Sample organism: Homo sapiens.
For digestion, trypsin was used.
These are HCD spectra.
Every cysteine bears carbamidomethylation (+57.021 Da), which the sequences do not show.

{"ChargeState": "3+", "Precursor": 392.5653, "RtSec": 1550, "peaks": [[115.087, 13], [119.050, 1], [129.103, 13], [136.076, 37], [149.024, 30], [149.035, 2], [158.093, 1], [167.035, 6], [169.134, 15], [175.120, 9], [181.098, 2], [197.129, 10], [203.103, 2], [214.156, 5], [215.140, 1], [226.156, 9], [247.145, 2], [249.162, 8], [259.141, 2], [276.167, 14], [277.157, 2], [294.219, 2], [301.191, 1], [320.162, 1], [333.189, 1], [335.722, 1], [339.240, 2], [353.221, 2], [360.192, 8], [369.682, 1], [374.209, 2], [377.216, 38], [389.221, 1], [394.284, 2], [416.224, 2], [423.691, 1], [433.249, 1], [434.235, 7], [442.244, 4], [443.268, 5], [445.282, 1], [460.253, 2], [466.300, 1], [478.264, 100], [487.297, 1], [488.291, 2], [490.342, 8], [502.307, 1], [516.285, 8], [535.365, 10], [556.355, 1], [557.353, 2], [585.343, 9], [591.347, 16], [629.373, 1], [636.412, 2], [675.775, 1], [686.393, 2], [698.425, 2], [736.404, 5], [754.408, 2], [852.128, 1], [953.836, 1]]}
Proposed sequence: PKPVYITTTR [98%]
Formula: C54H90N14O15
Monoisotopic mass: 1174.6710 Da
Mass error: +2.6 ppm
Matched intensity: 66%
Backbone bonds with an ion: 7 of 9
Organism: Homo sapiens
Observed mass: 1174.674 Da
Order not shown by the fragments: P1-K2, P3-V4
Identified fragments: Imm-Y = 136.076, y1-NH3 = 158.093, internal PV-CO = 169.134, y1 = 175.120, internal PV = 197.129, internal TT = 203.103, internal IT = 215.140, b2 = 226.156, internal YI-CO = 249.162, y2-NH3 = 259.141, y2 = 276.167, internal YI = 277.157, y3-NH3 = 360.192, y3 = 377.216, y4-H2O = 460.253, y4 = 478.264, internal KPVY = 488.291, b5 = 585.343, y5 = 591.347, b6 = 698.425, y6-H2O = 736.404, y6 = 754.408